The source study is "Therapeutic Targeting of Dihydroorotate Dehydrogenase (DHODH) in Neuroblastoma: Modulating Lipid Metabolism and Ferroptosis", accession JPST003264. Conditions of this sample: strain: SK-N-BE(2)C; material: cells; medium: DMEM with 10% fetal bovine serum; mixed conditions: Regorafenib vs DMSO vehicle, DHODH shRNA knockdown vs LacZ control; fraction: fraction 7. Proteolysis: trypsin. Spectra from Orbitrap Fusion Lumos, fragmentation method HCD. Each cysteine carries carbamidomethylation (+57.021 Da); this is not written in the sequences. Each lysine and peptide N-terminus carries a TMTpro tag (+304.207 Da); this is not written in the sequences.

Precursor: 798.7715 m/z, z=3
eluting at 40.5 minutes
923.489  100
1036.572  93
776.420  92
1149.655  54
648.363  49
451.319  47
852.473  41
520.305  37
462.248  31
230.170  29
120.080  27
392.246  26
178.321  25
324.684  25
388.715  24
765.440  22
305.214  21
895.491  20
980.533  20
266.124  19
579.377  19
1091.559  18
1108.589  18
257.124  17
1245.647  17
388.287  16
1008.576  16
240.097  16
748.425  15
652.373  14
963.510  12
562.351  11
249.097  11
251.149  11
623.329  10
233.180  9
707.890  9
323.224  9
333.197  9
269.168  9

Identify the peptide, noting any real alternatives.
* SQQQFLIHQQSGEQK [confident, 99%]

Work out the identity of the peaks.
  923.489 b5
  1036.572 b6
  776.420 b4
  1149.655 b7
  648.363 b3
  451.319 y1
  852.473 y5
  520.305 b2
  120.080 imm. F
  392.246 b1
  765.440 y4
  305.214 intact tag
  895.491 a5
  980.533 y6
  266.124 int(HQ)
  579.377 y2
  1091.559 y7-NH3
  1108.589 y7
  257.124 int(QQ)
  1245.647 y8
  1008.576 a6
  748.425 a4
  963.510 y6-NH3
  562.351 y2-NH3
  251.149 int(IH)
  623.329 y8(2+)
  707.890 b9(2+)

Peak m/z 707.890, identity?
The signal at m/z 707.890 is annotated b9(2+): the first 9 residues (SQQQFLIHQ), charge 2+.

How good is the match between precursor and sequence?
The theoretical m/z is 798.7722, which gives an error of -0.9 ppm.

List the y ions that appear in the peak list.
y1, y2, y4, y5, y6, y7 and y8.